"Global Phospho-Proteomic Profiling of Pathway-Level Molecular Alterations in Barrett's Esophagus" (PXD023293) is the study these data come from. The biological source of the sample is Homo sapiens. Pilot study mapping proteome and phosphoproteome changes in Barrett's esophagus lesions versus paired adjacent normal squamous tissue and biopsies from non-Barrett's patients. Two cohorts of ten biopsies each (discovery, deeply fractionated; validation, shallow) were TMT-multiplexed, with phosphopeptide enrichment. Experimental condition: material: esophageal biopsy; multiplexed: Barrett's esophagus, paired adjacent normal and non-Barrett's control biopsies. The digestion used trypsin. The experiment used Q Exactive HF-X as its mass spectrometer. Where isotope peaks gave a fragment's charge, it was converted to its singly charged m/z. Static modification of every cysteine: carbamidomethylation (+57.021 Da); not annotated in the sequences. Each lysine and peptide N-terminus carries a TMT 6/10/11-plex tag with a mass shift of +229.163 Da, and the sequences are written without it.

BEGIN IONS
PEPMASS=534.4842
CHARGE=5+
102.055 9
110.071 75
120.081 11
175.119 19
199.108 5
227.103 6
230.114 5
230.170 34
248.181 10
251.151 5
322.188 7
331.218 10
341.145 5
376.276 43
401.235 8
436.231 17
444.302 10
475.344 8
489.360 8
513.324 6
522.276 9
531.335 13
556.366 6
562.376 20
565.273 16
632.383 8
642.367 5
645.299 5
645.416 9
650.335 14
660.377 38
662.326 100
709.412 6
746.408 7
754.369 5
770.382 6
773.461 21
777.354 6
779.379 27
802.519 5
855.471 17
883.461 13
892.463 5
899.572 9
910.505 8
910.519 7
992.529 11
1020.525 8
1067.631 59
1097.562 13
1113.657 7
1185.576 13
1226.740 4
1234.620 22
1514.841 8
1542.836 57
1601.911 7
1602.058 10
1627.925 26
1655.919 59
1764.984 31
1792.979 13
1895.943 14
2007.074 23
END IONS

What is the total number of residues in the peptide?
It contains 18 residues.

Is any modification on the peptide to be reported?
No, none to report.

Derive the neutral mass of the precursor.
Mass (neutral) 2667.385 Da, computed as (m/z − 1.00728) × 5.

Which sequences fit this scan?
TLSELHCDKLHVDPENFR - high, 99%

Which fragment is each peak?
102.055 E immonium
110.071 H immonium
120.081 F immonium
175.119 y1
199.108 internal-PE-CO
227.103 internal-PE
230.170 intact tag
251.151 internal-LH
322.188 y2
331.218 b1
341.145 internal-PEN
436.231 y3
444.302 b2
513.324 b3-H2O
531.335 b3
565.273 y4
632.383 a4
642.367 b4-H2O
645.299 y5-NH3
660.377 b4
662.326 y5
746.408 internal-CDKL
770.382 internal-HCDK
773.461 b5
777.354 y6
910.519 b6
1185.576 b8
1514.841 a9
1542.836 b9
1627.925 a10
1655.919 b10
1764.984 a11
1792.979 b11
1895.943 y13
2007.074 b13

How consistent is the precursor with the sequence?
Taking 534.4842 as the calculated m/z, the error equals +0.1 ppm.

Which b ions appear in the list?
b1, b2, b3, b4, b5, b6, b8, b9, b10, b11 and b13.

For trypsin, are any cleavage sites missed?
Missed cleavage count: 1; located after K9.

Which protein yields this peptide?
Hemoglobin subunit beta (HBB, P68871), residues 88 to 105.